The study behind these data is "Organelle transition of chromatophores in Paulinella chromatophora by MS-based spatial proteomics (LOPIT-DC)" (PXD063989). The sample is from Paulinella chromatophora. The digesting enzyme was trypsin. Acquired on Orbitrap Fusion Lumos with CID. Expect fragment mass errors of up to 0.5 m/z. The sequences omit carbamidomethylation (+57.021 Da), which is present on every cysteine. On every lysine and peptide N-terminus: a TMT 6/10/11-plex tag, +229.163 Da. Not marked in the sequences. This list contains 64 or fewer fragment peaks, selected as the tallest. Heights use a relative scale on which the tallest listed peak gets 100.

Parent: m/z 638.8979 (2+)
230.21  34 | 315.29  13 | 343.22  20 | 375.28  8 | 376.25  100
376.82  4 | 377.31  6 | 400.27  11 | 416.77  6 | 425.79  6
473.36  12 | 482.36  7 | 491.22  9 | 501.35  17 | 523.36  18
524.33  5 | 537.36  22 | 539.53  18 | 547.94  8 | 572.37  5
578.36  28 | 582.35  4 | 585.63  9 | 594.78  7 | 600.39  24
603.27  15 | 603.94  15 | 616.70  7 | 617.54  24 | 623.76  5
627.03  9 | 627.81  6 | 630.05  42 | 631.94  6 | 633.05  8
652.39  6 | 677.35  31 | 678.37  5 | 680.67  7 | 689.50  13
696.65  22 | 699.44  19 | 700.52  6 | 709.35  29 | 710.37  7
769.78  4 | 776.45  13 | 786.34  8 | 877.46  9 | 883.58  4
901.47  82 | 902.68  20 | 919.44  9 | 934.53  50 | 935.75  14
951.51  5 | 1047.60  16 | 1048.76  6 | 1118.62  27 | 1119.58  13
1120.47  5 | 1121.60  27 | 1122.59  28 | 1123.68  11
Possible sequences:
- IGTVVSDK: confident, 99%
Theoretical neutral mass: 1275.7804 Da; Error: +0.7 ppm; Explained intensity: 49%; Bond coverage: 7 of 7; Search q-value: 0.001; Observed mass: 1275.781 Da
Fragment assignments:
y1	376.25
y2	491.22
y3	578.36
y4	677.35
y5	776.45
y6	877.46
y7	934.53
b1	343.22
b2	400.27
b3	501.35
b4	600.39
b5	699.44
b6	786.34
b7	901.47
b4-H2O	582.35
b7-H2O	883.58
a1	315.29
a4	572.37
a3 or y2-H2O	473.36
p-H2O^2+	630.05
y4 M+1	678.37
b5 M+1	700.52